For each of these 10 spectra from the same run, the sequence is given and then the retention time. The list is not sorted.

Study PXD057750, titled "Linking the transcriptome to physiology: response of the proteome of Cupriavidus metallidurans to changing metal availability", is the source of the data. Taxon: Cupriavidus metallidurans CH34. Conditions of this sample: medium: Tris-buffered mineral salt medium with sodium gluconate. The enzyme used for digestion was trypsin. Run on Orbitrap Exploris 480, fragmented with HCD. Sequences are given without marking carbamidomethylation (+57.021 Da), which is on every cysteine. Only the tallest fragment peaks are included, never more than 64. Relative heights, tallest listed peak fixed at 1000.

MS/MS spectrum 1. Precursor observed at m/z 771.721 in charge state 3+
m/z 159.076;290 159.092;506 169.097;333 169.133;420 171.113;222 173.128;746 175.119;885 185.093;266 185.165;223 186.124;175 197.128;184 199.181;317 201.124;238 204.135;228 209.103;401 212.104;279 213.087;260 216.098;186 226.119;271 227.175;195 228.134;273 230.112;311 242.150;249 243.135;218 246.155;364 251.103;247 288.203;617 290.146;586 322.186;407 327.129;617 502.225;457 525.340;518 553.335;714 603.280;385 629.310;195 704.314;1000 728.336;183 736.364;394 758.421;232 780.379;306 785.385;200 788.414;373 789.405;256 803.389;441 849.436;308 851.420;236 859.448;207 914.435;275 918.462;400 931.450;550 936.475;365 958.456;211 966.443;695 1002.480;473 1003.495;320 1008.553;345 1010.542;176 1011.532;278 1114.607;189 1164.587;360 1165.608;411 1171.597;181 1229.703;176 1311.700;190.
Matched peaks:
175.119	y1
209.103	b2
290.146	y2
322.186	b3
502.225	y4
603.280	y5
704.314	y6
736.364	b7
780.379	y14-H2O^2
785.385	y7-H2O
803.389	y7
849.436	b8
918.462	b9-H2O
931.450	y8
936.475	b9
1002.480	y9
1003.495	b19-H2O^2
1164.587	b11
Sequence: AHLIDADLSIDFAQVTTPDDR
Conf.: very high, 99%
Alternative assignments: none in contention
tR = 116.1 min

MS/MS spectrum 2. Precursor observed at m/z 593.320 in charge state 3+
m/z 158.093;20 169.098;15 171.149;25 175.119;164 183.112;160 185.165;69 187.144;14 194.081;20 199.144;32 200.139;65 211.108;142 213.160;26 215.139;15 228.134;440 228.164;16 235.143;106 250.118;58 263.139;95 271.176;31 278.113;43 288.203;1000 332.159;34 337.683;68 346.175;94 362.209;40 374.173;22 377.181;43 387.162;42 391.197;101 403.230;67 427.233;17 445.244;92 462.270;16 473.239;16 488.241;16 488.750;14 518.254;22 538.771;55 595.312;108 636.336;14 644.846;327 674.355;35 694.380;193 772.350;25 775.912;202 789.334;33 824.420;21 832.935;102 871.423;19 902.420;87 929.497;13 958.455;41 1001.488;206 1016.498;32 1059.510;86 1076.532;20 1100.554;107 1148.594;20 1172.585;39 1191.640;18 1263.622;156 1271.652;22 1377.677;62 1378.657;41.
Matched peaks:
158.093	y1-NH3
171.149	internal VV-CO
175.119	y1
185.165	internal VI-CO
187.144	internal IT-CO
199.144	internal VV
200.139	a2
211.108	b2-NH3
213.160	internal VI
215.139	internal IT
228.134	b2
235.143	internal YV-CO
250.118	internal NY-CO
263.139	internal YV
271.176	y2-NH3
278.113	internal NY
288.203	y2
337.683	y5^2
362.209	internal YVV
374.173	b3-NH3
377.181	internal NYV
387.162	internal DRD
391.197	b3
403.230	y3
473.239	b4-NH3
488.241	y8^2
518.254	y4
538.771	y9^2
595.312	y10^2
636.336	y11-NH3^2
644.846	y11^2
674.355	y5
694.380	y12^2
772.350	y6-NH3
775.912	y13^2
824.420	y14-NH3^2
832.935	y14^2
871.423	y7-NH3
958.455	y8-NH3
1059.510	y9-NH3
1076.532	y9
1172.585	y10-NH3
1271.652	y11-NH3
Sequence: LNYVVITSVDRDDLR
Conf.: very high, 99%
Alternative assignments: none in contention
tR = 84.3 min

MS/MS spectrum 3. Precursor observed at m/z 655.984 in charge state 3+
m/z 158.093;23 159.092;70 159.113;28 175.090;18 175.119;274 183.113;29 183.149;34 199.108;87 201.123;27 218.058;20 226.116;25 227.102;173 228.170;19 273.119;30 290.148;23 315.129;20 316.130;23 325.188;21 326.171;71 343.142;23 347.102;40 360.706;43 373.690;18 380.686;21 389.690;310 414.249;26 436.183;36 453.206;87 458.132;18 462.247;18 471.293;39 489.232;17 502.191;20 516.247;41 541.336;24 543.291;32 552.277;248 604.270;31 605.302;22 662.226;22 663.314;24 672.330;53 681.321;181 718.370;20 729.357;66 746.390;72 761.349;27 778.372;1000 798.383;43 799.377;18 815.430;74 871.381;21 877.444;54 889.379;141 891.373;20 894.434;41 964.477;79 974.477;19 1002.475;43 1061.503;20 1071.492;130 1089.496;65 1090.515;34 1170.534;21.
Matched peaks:
158.093	y1-NH3
159.092	W immonium
175.119	y1
183.113	internal LS-H2O
199.108	internal PE-CO
201.123	internal LS
218.058	internal GC
227.102	internal PE
228.170	b2
273.119	y2-NH3
290.148	y2
316.130	internal WE
326.171	internal VPE
347.102	internal EGC
380.686	y6-H2O^2
389.690	y6^2
414.249	b3
436.183	y3-NH3
453.206	y3
489.232	internal PEVY
502.191	internal WEEG
543.291	b4
552.277	y4
663.314	y5-H2O
672.330	b5
681.321	y5
729.357	b6
761.349	y6-NH3
778.372	y6
871.381	b7-H2O
877.444	y7
889.379	b7
964.477	y8
974.477	a8
1002.475	b8
1061.503	a9
1071.492	b9-H2O
1089.496	b9
Sequence: KVWEEGCLSVPEVYDR
Conf.: very high, 99%
Alternative assignments: none in contention
tR = 83.8 min

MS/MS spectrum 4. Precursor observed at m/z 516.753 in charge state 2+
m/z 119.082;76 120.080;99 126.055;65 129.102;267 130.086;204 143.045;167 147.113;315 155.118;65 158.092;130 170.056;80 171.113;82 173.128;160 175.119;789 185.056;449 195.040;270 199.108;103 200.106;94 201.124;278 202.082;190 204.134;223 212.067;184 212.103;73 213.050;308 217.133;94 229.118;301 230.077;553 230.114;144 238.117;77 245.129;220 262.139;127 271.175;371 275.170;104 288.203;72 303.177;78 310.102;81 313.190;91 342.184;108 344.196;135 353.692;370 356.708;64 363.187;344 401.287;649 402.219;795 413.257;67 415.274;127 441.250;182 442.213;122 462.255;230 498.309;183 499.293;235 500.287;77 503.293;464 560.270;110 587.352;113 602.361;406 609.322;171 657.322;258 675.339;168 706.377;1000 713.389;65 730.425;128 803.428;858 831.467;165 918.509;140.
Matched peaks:
120.080	F immonium
129.102	y1-H2O
130.086	y1-NH3
147.113	y1
202.082	a2
212.067	b2-H2O
213.050	b2-NH3
230.077	b2
262.139	y2
310.102	b3-NH3
344.196	internal PFV
353.692	y6^2
363.187	y3
402.219	y7^2
441.250	internal PPFV
462.255	y4
560.270	internal PFVTD
609.322	y5
657.322	internal PPFVTD
706.377	y6
803.428	y7
Sequence: DNPPFVTDK
Conf.: very high, 99%
Alternative assignments: none in contention
Probably mixed in: LSTQVSIAGR (2+), giving y1 175.119, b2 201.124, y3 303.177, y5 503.293, y6 602.361, y7 730.425, y8 831.467
tR = 42.4 min

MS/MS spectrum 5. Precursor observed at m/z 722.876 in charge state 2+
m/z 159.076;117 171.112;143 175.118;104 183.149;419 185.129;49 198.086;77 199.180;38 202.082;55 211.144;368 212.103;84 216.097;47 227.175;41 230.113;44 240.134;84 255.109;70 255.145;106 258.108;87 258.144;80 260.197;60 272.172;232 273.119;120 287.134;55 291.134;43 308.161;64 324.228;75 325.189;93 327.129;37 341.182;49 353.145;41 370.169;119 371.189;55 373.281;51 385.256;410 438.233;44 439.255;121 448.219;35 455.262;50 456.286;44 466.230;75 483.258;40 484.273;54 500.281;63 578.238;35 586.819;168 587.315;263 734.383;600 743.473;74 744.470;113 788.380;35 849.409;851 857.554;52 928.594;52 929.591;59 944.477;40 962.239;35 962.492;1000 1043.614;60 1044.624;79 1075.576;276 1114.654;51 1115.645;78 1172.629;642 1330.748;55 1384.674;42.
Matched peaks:
159.076	b2
175.118	y1
183.149	internal PL-CO
199.180	internal LL-CO
202.082	internal SN
211.144	internal PL
212.103	internal NP
227.175	internal LL
255.109	b3-H2O
255.145	y2-NH3
272.172	y2
273.119	b3
324.228	internal PLL
325.189	internal NPL
353.145	b4-NH3
370.169	b4
385.256	y3
439.255	internal PLLD
455.262	a5
466.230	b5-NH3
483.258	b5
500.281	y4
586.819	y10^2
587.315	y5
734.383	y6
849.409	y7
944.477	y8-H2O
962.492	y8
1075.576	y9
1172.629	y10
Sequence: ASNPLLDFSDLPR
Conf.: very high, 99%
Alternative assignments: none in contention
tR = 117.0 min

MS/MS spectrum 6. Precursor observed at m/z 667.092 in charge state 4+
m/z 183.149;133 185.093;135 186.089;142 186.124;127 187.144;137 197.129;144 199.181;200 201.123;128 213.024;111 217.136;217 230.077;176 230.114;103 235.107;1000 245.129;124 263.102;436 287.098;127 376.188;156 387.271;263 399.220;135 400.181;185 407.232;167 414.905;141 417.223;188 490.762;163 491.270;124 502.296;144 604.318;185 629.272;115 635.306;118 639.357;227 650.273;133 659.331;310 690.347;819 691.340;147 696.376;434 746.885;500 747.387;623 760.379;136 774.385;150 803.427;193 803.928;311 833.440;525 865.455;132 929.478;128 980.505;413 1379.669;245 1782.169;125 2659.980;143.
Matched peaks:
185.093	internal PS
230.077	internal ND
235.107	a2
263.102	b2
287.098	internal GND
376.188	b3
387.271	y3
399.220	internal PSTL
400.181	internal IGND
417.223	y7^2
490.762	y8^2
502.296	y4
604.318	y10^2
639.357	y5
690.347	y12^2
696.376	y6
746.885	y13^2
747.387	y13^2 iso1
803.427	y14^2
803.928	y14^2 iso1
833.440	y7
980.505	y8
1379.669	y12
Sequence: DFIGNDPSTLILGDNIFHGHDLVR
Conf.: very high, 99%
Alternative assignments: none in contention
tR = 134.7 min

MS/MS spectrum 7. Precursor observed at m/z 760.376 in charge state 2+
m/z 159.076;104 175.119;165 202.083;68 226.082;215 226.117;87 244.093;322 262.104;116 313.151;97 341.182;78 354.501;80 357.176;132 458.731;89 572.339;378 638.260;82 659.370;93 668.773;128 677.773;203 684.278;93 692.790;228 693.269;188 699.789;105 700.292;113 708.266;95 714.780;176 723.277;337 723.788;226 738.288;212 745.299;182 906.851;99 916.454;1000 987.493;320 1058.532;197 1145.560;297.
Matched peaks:
159.076	internal SA
244.093	b3-H2O
262.104	b3
313.151	internal PNT
357.176	b4-H2O
458.731	y8^2
572.339	y5
659.370	y6
916.454	y8
987.493	y9
1058.532	y10
1145.560	y11
Sequence: SSSLSAAPCSPNTLK
Conf.: very high, 99%
Alternative assignments: none in contention
tR = 43.3 min

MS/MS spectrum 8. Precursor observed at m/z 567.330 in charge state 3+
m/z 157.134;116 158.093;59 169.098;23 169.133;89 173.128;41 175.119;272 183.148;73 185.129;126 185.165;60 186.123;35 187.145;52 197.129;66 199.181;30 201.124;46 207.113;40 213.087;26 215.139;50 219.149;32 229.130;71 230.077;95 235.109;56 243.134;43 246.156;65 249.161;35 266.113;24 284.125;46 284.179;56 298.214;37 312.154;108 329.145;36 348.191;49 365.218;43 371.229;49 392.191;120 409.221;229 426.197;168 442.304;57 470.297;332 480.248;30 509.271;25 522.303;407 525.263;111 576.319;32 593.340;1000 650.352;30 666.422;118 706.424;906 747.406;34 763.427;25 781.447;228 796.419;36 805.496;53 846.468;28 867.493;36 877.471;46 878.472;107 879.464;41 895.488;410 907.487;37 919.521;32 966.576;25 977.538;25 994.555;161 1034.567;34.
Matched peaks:
157.134	internal LA-CO
158.093	y1-NH3
169.133	internal VP-CO
175.119	y1
185.129	internal LA
197.129	internal VP
207.113	internal YA-CO
215.139	internal IE-CO
229.130	y2-NH3
230.077	internal DN
235.109	internal YA
243.134	internal IE
246.156	y2
284.179	b5^2
298.214	internal LAI
312.154	internal PVD
329.145	internal VDN
348.191	internal AIY
371.229	b3
392.191	y3-NH3
409.221	y3
426.197	internal PVDN
442.304	a4
470.297	b4
509.271	y9-NH3^2
522.303	y4
525.263	internal PVDNV
576.319	y5-NH3
593.340	y5
666.422	b6
706.424	y6
781.447	b7
805.496	y7
867.493	a8
877.471	b8-H2O
895.488	b8
977.538	b9-NH3
994.555	b9
1034.567	y9
Sequence: KIEVPVDNVLAIYAR
Conf.: very high, 99%
Alternative assignments: none in contention
tR = 113.5 min

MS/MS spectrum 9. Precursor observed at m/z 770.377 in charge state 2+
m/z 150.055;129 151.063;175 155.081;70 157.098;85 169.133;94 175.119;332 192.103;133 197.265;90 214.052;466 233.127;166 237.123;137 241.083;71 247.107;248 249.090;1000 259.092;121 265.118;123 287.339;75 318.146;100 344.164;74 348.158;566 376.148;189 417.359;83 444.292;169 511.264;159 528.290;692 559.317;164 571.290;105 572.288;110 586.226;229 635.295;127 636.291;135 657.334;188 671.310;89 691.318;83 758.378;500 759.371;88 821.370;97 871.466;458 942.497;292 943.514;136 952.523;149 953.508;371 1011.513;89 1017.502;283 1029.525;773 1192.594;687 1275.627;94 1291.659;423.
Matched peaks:
155.081	internal PG
175.119	y1
249.090	b2
348.158	b3
511.264	y6-NH3
528.290	y6
657.334	y7
758.378	y8
871.466	y9
942.497	y10
1011.513	y11-H2O
1029.525	y11
1192.594	y12
1291.659	y13
Sequence: TM(ox)VYSAITEPGAGAR
Conf.: very high, 99%
Alternative assignments: none in contention
tR = 54.2 min

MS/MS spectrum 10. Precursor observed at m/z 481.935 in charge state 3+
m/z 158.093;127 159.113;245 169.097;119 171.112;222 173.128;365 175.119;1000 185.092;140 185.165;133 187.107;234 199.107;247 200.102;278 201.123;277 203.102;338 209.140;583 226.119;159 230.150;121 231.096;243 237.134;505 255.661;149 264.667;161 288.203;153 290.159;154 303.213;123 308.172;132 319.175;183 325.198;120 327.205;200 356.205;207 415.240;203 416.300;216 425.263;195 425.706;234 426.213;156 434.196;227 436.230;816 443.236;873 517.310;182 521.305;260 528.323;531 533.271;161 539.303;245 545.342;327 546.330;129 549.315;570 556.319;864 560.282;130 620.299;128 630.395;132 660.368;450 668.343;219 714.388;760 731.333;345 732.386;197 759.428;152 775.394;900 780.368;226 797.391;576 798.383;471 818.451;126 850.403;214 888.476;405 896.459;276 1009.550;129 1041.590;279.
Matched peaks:
158.093	y1-NH3
175.119	y1
303.213	y2
356.205	b3
415.240	a4
416.300	y3
426.213	b4-NH3
436.230	y7-NH3^2
443.236	b4
528.323	a5
545.342	y4
556.319	b5
660.368	y5
775.394	y6
888.476	y7
Sequence: RAQSIIDDELKR
Conf.: very high, 99%
Alternative assignments: none in contention
Probably mixed in: HVAQLVEENHLR (3+), giving b2 237.134, y2 288.203, b3 308.172, y3 425.263, y4 539.303, b5 549.315, y5 668.343, y6 797.391, y7 896.459
tR = 39.7 min